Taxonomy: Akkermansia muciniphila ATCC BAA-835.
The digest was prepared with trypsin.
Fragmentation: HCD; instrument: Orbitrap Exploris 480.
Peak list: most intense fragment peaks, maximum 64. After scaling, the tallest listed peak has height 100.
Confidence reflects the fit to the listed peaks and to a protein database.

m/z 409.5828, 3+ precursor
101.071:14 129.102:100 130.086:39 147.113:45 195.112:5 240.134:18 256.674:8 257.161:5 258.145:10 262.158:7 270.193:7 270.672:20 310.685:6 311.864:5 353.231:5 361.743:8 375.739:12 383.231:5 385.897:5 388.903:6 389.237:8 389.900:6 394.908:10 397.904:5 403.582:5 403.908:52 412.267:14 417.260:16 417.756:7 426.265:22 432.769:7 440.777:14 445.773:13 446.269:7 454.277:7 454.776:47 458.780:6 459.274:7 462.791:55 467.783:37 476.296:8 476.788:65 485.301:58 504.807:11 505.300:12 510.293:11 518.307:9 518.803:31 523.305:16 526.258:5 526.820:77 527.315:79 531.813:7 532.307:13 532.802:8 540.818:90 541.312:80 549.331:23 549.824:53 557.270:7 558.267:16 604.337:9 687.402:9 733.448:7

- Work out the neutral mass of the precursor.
  Subtract 1.00728 from the m/z and multiply the result by 3: 1225.727 Da.

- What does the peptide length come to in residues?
  It contains 10 residues.

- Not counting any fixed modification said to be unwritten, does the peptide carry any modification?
  The answer is no.

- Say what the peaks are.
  {"147.113": "y1 +K", "687.402": "y6", "270.193": "b2 +RL", "270.672": "b4++ +NR", "375.739": "b6++ +PI", "426.265": "b7++ +T", "476.788": "b8++ +T", "540.818": "b9++ +Q", "129.102": "y1-H2O", "130.086": "y1-NH3", "257.161": "y2-H2O", "258.145": "y2-NH3", "523.305": "b4-NH3", "262.158": "b4-NH3++", "310.685": "b5-NH3++", "733.448": "b6-NH3", "417.260": "b7-H2O++", "467.783": "b8-H2O++", "531.813": "b9-H2O++", "532.307": "b9-NH3++", "403.582": "precursor-H2O+++", "403.908": "precursor-NH3+++", "101.071": "imm(Q)"}

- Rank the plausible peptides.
  RLNRPITTQK
Confidence: 99%

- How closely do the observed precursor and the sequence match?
  We calculate m/z 409.5824, so the error is +0.9 ppm.

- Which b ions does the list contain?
  b2, b4, b6, b7, b8 and b9.

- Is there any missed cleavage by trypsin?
  1 missed: after R1.

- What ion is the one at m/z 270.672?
  The ion observed at m/z 270.672 is b4++. It represents the first 4 residues (RLNR), charge 2+.